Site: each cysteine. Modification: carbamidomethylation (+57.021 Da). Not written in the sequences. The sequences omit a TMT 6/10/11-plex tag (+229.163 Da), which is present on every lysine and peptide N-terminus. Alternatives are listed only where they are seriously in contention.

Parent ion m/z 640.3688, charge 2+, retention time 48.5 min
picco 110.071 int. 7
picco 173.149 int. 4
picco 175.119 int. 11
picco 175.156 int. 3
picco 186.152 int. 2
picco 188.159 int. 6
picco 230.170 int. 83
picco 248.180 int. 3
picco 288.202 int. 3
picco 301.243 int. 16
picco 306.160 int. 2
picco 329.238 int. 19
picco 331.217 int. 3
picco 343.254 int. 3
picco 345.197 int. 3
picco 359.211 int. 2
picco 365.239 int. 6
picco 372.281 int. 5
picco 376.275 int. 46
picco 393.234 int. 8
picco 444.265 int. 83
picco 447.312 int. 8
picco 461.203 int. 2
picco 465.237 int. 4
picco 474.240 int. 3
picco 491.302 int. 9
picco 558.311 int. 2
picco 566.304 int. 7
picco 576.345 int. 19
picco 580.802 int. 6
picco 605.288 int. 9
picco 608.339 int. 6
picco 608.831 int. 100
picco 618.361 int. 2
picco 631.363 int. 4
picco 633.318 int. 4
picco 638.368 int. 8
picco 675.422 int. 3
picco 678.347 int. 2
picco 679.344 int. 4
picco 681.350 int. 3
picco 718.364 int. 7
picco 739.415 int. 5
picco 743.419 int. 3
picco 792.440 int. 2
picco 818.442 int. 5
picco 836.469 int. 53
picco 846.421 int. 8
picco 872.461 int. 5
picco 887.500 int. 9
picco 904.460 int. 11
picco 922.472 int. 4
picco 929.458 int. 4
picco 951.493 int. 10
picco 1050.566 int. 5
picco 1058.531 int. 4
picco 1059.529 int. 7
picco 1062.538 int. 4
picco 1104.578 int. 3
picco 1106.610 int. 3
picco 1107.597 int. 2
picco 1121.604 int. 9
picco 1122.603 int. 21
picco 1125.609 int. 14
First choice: VDPTFDK (confidence 99%)
Modifications: only the fixed ones; Molecular formula: C53[13C]8H96N10[15N]2O17; Theoretical neutral mass: 1278.7225 Da; Error: +0.4 ppm; Matched intensity: 48%; Bond coverage: 6 of 6; Protein match: Mitochondrial import inner membrane translocase subunit TIM44 (Timm44, O35857)
Fragment ions:
376.275: y1
491.302: y2
638.368: y3
739.415: y4
836.469: y5
951.493: y6
329.238: b1
444.265: b2
904.460: b6
301.243: a1
631.363: precursor-H2O²⁺
461.203: int(DPTF)
230.170: cleaved tag

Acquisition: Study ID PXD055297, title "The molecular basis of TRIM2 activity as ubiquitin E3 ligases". The study's record names Homo sapiens and Mus musculus. Conditions of this sample: method: TMT isobaric labelling, high pH reversed-phase fractionation, nanoLC-MS/MS DDA; fraction: fraction 11. The sample was digested using trypsin. MS/MS fragmentation: HCD.